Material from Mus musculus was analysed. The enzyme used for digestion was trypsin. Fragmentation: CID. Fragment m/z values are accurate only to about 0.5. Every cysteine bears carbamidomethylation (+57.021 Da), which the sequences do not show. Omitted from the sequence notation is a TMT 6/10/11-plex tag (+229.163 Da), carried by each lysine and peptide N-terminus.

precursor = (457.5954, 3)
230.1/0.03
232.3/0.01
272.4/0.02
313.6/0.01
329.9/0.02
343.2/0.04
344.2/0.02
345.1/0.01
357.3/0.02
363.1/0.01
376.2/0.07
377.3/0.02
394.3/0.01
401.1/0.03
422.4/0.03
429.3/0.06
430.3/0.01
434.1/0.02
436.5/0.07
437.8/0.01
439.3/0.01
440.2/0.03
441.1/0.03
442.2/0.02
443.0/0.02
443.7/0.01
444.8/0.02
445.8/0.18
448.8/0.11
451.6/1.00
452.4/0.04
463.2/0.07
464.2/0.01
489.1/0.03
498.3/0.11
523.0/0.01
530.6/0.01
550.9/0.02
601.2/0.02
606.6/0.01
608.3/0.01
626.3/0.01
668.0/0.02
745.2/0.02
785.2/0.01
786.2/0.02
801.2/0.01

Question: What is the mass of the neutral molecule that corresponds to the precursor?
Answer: By the relation M = (m/z − 1.00728) × 3, M is 1369.764 Da.

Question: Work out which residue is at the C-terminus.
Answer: Lysine (K)

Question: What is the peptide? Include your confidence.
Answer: FSPPSYSK
Reliability: 99%
Alternatives: none found

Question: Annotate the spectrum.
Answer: 357.3 is y4^2, 376.2 is y1, 445.8 is b6-18^2 or y6-17^2, 451.6 is parent-18^3, 463.2 is y2